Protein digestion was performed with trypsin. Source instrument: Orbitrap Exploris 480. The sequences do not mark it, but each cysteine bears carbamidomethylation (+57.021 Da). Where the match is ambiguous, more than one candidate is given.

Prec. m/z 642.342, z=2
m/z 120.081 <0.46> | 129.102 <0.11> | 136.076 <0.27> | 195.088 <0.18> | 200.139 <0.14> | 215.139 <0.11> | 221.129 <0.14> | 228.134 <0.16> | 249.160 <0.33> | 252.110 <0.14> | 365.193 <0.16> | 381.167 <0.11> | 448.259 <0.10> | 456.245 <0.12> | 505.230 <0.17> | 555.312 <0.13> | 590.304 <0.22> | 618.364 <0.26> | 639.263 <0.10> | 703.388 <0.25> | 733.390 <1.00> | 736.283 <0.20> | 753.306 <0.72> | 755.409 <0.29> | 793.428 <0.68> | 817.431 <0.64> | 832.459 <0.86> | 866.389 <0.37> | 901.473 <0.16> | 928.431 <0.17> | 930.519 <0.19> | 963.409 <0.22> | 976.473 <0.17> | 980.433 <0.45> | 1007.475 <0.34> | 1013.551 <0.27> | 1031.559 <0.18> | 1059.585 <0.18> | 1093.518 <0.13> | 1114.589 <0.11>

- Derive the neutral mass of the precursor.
  1282.669 Da; that is (m/z − 1.00728) times 2.

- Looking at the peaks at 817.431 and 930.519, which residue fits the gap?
  For a gap of 113.088, the match is leucine or isoleucine (L/I), with residue mass 113.084.

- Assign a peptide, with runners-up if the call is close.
  GGHLPGAINITFS - 0.99

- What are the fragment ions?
    252.110 b3
  365.193 b4
  590.304 b7
  703.388 b8
  817.431 b9
  930.519 b10
  1031.559 b11
  901.473 y9-H2O
  1013.551 b11-H2O
  120.081 imm F